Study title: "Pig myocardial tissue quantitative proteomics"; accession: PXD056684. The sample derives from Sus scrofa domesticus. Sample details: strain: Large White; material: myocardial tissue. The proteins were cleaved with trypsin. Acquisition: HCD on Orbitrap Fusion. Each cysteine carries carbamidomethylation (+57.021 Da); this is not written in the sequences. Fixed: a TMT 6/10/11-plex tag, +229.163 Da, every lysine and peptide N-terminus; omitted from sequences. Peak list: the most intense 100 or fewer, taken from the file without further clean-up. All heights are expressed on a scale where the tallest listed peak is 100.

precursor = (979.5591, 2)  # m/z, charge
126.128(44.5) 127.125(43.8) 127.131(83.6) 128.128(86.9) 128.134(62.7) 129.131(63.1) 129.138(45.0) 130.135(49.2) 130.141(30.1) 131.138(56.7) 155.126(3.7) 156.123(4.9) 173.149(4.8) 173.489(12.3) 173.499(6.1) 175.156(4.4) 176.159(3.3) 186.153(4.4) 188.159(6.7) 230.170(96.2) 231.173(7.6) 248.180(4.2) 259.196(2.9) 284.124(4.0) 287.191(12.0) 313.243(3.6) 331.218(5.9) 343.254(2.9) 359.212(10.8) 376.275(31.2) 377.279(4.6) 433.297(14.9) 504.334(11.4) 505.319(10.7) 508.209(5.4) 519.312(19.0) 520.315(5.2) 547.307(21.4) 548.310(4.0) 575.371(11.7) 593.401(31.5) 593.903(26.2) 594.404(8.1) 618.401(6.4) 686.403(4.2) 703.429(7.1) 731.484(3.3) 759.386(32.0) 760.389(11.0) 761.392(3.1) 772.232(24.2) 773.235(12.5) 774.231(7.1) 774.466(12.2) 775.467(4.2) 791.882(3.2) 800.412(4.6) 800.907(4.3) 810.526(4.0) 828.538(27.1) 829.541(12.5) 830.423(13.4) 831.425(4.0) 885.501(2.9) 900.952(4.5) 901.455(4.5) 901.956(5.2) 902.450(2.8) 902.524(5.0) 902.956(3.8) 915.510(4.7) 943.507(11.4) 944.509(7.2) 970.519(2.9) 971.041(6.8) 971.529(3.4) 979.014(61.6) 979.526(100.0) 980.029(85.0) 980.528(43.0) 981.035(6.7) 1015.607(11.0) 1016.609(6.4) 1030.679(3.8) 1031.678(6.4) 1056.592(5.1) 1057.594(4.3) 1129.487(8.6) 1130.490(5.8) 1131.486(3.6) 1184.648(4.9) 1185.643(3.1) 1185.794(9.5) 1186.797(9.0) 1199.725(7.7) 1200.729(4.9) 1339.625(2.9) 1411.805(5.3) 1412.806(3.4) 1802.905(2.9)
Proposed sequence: GPYPDAILQAQAAGK
Match probability: 0.99
Calculated mass: 1957.1039 Da
Bond coverage: 12 of 14
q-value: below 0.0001
Observed mass: 1957.104 Da
Order taken from the database: P2-Y3, P4-D5
Peak assignments:
y1: 376.275
y2: 433.297
y3: 504.334
y4: 575.371
y5: 703.429
y6: 774.466
y7: 902.524
y8: 1015.607
y10: 1199.725
y12: 1411.805
b1: 287.191
b3: 547.307
b5: 759.386
b6: 830.423
b7: 943.507
b8: 1056.592
b9: 1184.648
y5-17: 686.403
y7-17: 885.501
a1: 259.196
a3: 519.312
a7: 915.510
precursor-17^2: 971.041
int(PDA): 284.124
intact tag: 230.170
reporter: 126.128
reporter: 127.125
reporter: 127.131
reporter: 128.128
reporter: 128.134
reporter: 129.131
reporter: 129.138
reporter: 130.135
reporter: 130.141
reporter: 131.138
intact tag isotope: 231.173
y1 isotope: 377.279
a3 isotope: 520.315
b3 isotope: 548.310
b5 isotope: 760.389
b5 2nd isotope: 761.392
y6 isotope: 775.467
b6 isotope: 831.425
b7 isotope: 944.509
y8 isotope: 1016.609
b8 isotope: 1057.594
b9 isotope: 1185.643
y10 isotope: 1200.729
y12 isotope: 1412.806